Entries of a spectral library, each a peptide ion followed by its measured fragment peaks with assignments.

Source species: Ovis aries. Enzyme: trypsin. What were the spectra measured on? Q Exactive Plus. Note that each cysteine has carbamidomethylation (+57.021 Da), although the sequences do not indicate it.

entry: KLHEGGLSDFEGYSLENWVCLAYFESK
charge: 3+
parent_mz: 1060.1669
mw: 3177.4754
data:
  227.175: 0.201
  234.145: 0.492  # y_2
  244.092: 0.274  # internal-EN
  260.106: 0.180  # internal-VC
  277.118: 0.138  # internal-FE
  311.138: 0.138  # internal-YF
  345.175: 0.230  # y_3-H2O
  364.151: 0.147  # internal-FES
  384.180: 0.149
  508.221: 0.139  # internal-CLAY
  508.287: 0.189  # b_4
  510.256: 0.773  # y_4
  520.285: 0.155
  607.301: 0.250  # b_11++
  631.168: 0.149
  673.321: 0.746  # y_5
  686.329: 0.145
  703.843: 0.170
  735.413: 0.229  # b_7
  744.355: 0.688  # y_6
  752.350: 0.182  # b_14-NH3++
  760.865: 0.218  # b_14++
  784.328: 0.180
  857.443: 0.395  # y_7
  906.507: 0.434
  937.474: 0.473  # b_9
  939.457: 0.218
  952.484: 0.196
  972.971: 0.153
  1009.485: 0.224
  1017.473: 1.000  # y_8
  1033.997: 0.168
  1043.569: 0.243
  1049.518: 0.210
  1084.528: 0.297  # b_10
  1116.551: 0.625  # y_9
  1117.523: 0.546
  1118.542: 0.295
  1169.538: 0.212
  1179.509: 0.185
  1186.592: 0.186
  1211.590: 0.196
  1213.595: 0.297  # b_11
  1247.666: 0.190
  1270.606: 0.281  # b_12
  1302.623: 0.204  # y_10
  1303.634: 0.241  # y_10 13C
  1304.612: 0.196
  1416.660: 0.325  # y_11
  1417.646: 0.307
  1422.677: 0.219
  1433.673: 0.221  # b_13
  1486.622: 0.173
  1487.664: 0.197
  1496.745: 0.208
  1502.645: 0.182
  1522.726: 0.207
  1545.701: 0.224  # y_12
  1547.699: 0.224
  1660.781: 0.186
  1745.794: 0.212  # y_14
  1762.849: 0.161  # b_16
  2033.988: 0.181
  2303.102: 0.186
Est. probability: 99%